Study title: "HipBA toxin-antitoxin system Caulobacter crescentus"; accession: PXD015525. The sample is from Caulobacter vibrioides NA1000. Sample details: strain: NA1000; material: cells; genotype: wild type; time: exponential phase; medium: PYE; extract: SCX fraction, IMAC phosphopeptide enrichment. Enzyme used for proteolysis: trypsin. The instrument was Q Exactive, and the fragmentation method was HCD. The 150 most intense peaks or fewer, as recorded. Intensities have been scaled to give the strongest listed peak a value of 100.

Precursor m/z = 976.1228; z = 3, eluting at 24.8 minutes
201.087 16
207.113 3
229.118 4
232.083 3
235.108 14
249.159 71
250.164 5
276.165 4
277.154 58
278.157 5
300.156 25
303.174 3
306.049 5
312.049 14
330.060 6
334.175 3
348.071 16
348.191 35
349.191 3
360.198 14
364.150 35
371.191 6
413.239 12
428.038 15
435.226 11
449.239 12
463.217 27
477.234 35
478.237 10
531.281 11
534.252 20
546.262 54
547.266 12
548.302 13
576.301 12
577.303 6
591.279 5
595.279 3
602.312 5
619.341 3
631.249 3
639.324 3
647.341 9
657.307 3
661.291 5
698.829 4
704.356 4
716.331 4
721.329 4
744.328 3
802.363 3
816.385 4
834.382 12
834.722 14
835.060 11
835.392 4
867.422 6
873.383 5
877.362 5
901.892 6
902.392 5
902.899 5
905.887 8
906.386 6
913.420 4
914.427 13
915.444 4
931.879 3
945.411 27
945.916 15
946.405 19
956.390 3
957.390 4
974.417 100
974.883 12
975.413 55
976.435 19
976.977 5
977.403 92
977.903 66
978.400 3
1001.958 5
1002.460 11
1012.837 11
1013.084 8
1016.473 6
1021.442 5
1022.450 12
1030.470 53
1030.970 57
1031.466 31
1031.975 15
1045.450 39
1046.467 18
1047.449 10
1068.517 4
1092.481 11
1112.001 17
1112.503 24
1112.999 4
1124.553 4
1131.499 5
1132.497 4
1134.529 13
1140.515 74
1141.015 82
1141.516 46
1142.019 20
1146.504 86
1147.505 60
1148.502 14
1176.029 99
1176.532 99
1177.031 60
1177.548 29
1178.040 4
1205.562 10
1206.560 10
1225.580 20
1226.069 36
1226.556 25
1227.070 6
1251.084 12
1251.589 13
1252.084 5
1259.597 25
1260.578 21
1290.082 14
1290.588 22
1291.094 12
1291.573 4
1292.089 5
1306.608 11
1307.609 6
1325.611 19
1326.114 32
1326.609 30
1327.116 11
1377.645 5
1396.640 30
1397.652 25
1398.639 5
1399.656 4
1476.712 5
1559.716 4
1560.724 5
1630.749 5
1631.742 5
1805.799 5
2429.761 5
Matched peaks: 303.17 y3+ +GAR, 360.20 y4+ +G, 546.26 y6+ +GE, 661.29 y7+ +D, 877.36 y9+ +SE, 974.42 y10+ +P, 1045.45 y11+ +A, 1146.50 y12+ +T, 1259.60 y13+ +I, 1396.64 y14+ +H, 698.83 y14++, 1559.72 y15+ +Y, 1630.75 y16+ +A, 873.38 y17++ +D, 901.89 y18++ +G, 945.41 y19++ +S, 1001.96 y20++ +L, 1030.47 y21++ +G, 1112.00 y22++ +Y, 1140.52 y23++ +G, 1176.03 y24++ +A, 1225.58 y25++ +V, 1290.08 y26++ +E, 1325.61 y27++ +A, 277.15 b2+ +IY, 348.19 b3+ +A, 477.23 b4+ +E, 576.30 b5+ +V, 647.34 b6+ +A, 704.36 b7+ +G, 867.42 b8+ +Y, 1124.55 b11+ +GLS, 834.38 b16++, 956.39 y10-H2O+, 957.39 y10-NH3+, 1131.50 y23-H2O++, 249.16 a2+, 449.24 a4+, 619.34 a6+, 201.09 internal-AE, 207.11 internal-YA-CO, 229.12 internal-EV, 235.11 internal-YA, 300.16 internal-AEV, 334.18 internal-YGL, 364.15 internal-YAE, 371.19 internal-AEVA, 463.22 internal-YAEV, 250.16 a2+ isotope, 278.16 b2+ isotope, 349.19 b3+ isotope, 478.24 b4+ isotope, 547.27 y6+ isotope, 577.30 b5+ isotope, 902.39 y18++ isotope, 902.90 y18++ 2nd isotope, 945.92 y19++ isotope, 975.41 y10+ isotope, 1002.46 y20++ isotope, 1030.97 y21++ isotope, 1031.47 y21++ 2nd isotope, 1031.98 y21++ 3rd isotope, 1112.50 y22++ isotope, 1113.00 y22++ 2nd isotope, 1141.02 y23++ isotope, 1141.52 y23++ 2nd isotope, 1142.02 y23++ 3rd isotope, 1147.51 y12+ isotope, 1148.50 y12+ 2nd isotope, 1176.53 y24++ isotope, 1177.03 y24++ 2nd isotope, 1290.59 y26++ isotope, 1291.09 y26++ 2nd isotope, 1326.11 y27++ isotope, 1326.61 y27++ 2nd isotope, 1327.12 y27++ 3rd isotope, 1397.65 y14+ isotope, 1560.72 y15+ isotope, 1631.74 y16+ isotope
Call: IYAEVAGYGLSGDAYHITAPSEDGEGGAR
Probability correct: 0.99
Close rivals: none
Mass error: +1.7 ppm | From protein: 3-oxoacyl-[acyl-carrier-protein] synthase 2 (CCNA_01750, A0A0H3CA77) | Residues whose order the peaks leave open: I1-Y2, S21-E22, G24-E25, G27-R29